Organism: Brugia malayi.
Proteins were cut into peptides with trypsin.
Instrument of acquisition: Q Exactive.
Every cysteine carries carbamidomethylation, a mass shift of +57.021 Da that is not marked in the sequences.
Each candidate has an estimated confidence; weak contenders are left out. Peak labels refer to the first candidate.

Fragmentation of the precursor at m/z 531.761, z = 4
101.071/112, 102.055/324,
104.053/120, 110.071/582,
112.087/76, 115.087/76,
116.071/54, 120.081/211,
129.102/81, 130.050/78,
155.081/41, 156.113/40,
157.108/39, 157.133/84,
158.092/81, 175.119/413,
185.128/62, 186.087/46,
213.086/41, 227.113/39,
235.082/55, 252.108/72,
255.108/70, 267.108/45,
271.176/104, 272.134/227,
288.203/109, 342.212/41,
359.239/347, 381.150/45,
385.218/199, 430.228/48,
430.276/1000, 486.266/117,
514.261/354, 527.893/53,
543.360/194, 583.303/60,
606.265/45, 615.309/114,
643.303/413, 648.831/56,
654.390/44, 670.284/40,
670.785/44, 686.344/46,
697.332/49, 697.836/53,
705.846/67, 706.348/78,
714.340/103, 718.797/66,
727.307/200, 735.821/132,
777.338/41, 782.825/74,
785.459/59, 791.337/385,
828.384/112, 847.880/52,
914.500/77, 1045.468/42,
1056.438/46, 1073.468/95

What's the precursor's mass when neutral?
With 1.00728 as the proton mass, (m/z − 1.00728) × 4 = 2123.015 Da.

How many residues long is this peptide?
18 residues.

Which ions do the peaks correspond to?
430.28,y4
110.07,imm H
175.12,y1
643.30,b5
791.34,b13 2+
514.26,b4
359.24,y3
102.06,imm E
272.13,b2
727.31,b12 2+
385.22,b3
543.36,y5
104.05,imm M
486.27,a4
615.31,a5
101.07,imm Q
828.38,b7
288.20,y2
271.18,y2-NH3
714.34,b6
1073.47,b9
157.13,int. LA-CO
158.09,y1-NH3
706.35,y12 2+ M+1
914.50,y8
112.09,imm R-NH3
782.83,b13-NH3 2+
252.11,int. NH
255.11,b2-NH3
705.85,y12 2+
718.80,b12-NH3 2+
185.13,int. LA
583.30,y10 2+
785.46,y7
648.83,y11 2+
697.84,y12-NH3 2+ M+1
527.89,b13 3+
847.88,b14 2+
697.33,y12-NH3 2+
1056.44,b9-NH3
186.09,int. AN
686.34,a6
267.11,int. HE
381.15,int. NHE
654.39,y6-NH3
670.79,b11 2+ M+1
1045.47,a9
342.21,y3-NH3
670.28,b11 2+
157.11,y1-H2O

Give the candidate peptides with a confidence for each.
1) RDLEEANMNHENQLAAIR: confident, 99%

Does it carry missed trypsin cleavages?
1, C-terminal to R1.

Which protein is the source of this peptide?
Myosin heavy chain (Q04009), residues 1183 to 1200 (shared; other genes: 2).

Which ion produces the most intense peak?
m/z 430.276 = y4; the last 4 residues (AAIR), charge 1+.

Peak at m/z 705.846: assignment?
m/z 705.846, ion y12 2+, the last 12 residues (NMNHENQLAAIR), charge 2+.